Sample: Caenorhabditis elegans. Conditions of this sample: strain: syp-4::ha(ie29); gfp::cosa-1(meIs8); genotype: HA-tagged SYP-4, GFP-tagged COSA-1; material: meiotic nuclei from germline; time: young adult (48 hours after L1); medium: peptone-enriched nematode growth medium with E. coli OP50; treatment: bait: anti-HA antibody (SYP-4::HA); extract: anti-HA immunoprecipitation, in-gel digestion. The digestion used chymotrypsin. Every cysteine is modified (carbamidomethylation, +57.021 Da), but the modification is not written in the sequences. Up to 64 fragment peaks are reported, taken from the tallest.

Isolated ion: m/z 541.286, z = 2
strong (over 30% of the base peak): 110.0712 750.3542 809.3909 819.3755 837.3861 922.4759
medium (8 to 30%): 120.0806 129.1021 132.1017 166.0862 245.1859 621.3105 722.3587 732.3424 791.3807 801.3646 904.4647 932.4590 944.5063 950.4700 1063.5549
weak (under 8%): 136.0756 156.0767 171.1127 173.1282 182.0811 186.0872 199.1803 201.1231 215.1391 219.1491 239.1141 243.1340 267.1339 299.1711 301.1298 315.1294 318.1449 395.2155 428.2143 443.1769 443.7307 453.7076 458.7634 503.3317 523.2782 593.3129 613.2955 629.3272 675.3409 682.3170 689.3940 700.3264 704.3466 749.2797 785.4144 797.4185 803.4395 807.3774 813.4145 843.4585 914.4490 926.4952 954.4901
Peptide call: HTRPEESLL
Estimated confidence: near certain
Theoretical neutral mass: 1080.5564 Da
Bonds covered: 7 of 8
Observed mass: 1080.557 Da
Termini: one end was not made by the enzyme
Order not fixed by the main ion series: P4-E5
Matched peaks:
m/z 132.1017: y1
m/z 245.1859: y2
m/z 843.4585: y7
m/z 944.5063: y8
m/z 239.1141: b2
m/z 395.2155: b3
m/z 621.3105: b5
m/z 750.3542: b6
m/z 837.3861: b7
m/z 950.4700: b8
m/z 926.4952: y8-H2O
m/z 732.3424: b6-H2O
m/z 819.3755: b7-H2O
m/z 932.4590: b8-H2O
m/z 593.3129: a5
m/z 722.3587: a6
m/z 809.3909: a7
m/z 922.4759: a8
m/z 173.1282: internal SL-CO
m/z 201.1231: internal SL
m/z 443.1769: internal PEES
m/z 110.0712: immonium H